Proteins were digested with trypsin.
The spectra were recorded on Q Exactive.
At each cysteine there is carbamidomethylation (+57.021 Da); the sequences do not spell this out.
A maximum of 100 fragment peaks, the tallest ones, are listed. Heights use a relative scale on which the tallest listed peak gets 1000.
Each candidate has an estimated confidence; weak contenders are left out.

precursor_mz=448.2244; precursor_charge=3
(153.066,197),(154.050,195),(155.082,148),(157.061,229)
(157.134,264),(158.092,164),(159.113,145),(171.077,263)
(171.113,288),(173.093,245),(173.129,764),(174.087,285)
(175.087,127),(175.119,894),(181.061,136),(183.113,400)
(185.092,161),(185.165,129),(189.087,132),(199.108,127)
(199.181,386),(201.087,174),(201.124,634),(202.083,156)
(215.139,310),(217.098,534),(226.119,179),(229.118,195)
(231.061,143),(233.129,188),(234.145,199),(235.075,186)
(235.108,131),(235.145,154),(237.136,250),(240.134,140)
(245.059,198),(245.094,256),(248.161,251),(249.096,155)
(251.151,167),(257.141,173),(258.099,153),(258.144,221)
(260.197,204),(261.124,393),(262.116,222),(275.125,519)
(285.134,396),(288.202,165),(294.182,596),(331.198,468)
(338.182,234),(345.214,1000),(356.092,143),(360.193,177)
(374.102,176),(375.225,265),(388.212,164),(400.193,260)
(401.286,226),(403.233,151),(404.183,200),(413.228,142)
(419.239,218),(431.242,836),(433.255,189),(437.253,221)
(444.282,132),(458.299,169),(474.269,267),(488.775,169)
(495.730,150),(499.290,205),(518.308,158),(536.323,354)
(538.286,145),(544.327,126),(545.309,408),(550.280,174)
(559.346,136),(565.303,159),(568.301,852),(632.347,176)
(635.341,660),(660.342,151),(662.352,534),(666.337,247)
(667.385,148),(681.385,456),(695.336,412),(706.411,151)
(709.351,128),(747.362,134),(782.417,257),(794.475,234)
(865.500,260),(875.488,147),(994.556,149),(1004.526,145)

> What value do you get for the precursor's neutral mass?
Applying (m/z − 1.00728) × 3 yields 1341.651 Da.

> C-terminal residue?
Lysine, written K.

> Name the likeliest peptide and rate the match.
NSM[Oxidation]EALIHHFK [confident]

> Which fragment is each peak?
174.087: a2+
202.083: b2+
294.182: y2+
413.228: y3-H2O+
431.242: y3+
433.255: y7++
488.775: y8-H2O++
568.301: y4+
681.385: y5+
794.475: y6+
865.500: y7+
994.556: y8+